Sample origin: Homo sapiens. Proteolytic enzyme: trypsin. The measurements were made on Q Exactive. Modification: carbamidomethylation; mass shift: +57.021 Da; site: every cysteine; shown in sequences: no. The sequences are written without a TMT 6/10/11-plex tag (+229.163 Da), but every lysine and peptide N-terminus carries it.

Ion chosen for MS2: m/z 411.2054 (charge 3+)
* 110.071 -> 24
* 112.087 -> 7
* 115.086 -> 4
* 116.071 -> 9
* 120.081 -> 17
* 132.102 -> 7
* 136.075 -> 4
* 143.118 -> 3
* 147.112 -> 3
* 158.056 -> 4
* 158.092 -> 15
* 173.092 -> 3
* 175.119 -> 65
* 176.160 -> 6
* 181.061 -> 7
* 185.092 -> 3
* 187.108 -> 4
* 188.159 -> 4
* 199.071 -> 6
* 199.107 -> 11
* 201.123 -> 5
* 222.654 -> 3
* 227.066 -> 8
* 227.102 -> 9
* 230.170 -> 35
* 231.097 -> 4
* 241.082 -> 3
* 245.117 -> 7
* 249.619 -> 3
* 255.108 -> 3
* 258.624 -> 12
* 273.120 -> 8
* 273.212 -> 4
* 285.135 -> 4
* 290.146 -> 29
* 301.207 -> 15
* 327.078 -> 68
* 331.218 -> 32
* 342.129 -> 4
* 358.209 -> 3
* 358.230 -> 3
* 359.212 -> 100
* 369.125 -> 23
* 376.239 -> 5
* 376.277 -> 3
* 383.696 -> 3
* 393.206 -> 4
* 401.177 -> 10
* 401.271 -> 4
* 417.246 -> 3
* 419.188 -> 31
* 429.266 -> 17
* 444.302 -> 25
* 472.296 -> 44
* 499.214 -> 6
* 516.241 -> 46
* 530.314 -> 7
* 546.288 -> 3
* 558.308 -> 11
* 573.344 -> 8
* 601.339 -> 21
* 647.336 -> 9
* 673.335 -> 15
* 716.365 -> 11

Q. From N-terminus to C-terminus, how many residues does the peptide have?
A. It contains 8 residues.

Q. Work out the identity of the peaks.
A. y1+ +R = 175.119, y2+ +D = 290.146, y3+ +E = 419.188, y4+ +P = 516.241, y4++ = 258.624, b1+ +E = 359.212, b2+ +I = 472.296, b3+ +E = 601.339, b4+ +D = 716.365, y1-NH3+ = 158.092, y2-NH3+ = 273.120, y3-H2O+ = 401.177, y4-NH3+ = 499.214, y4-H2O++ = 249.619, a1+ = 331.218, a2+ = 444.302, a3+ = 573.344, internal PE-CO = 199.107, internal PE = 227.102, internal EDP = 342.129, immonium R-NH3 = 112.087, whole tag = 230.170

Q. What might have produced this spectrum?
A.
#1 EIEDPEDR: near certain, 99%

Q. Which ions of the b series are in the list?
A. b1, b2, b3 and b4.